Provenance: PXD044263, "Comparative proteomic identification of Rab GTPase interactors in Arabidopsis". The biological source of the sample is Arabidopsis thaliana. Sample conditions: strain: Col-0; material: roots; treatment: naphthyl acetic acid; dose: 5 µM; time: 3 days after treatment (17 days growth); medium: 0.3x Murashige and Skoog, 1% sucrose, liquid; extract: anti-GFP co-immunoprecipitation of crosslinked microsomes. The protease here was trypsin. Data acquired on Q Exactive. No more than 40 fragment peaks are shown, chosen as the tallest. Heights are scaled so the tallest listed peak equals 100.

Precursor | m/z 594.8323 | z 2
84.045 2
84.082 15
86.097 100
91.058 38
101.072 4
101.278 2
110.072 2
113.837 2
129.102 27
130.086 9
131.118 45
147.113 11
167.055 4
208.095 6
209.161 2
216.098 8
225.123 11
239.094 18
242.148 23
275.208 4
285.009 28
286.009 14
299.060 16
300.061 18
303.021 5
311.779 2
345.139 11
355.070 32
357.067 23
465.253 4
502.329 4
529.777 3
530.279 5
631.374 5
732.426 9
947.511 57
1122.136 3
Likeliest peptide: LQSQTENLKK
Confidence in the match: 0.99
Modified residues: none
Theoretical neutral mass: 1187.6510 Da
Precursor mass error: -0.8 ppm
Share of listed intensity explained: 53%
Bond coverage: 6 of 9
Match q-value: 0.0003
Measured neutral mass: 1187.650 Da
Residues whose order the peaks leave open: L1-Q2, S3-Q4, N7-L8
Peak labels:
- 147.11: y1
- 275.21: y2
- 502.33: y4
- 631.37: y5
- 732.43: y6
- 947.51: y8
- 242.15: b2
- 129.10: y1-H2O
- 130.09: y1-NH3
- 465.25: y8-H2O 2+
- 529.78: y9-NH3 2+
- 225.12: b2-NH3
- 216.10: internal QS
- 345.14: internal TEN
- 84.05: imm E-H2O
- 84.08: imm K-NH3
- 86.10: imm L/I
- 101.07: imm Q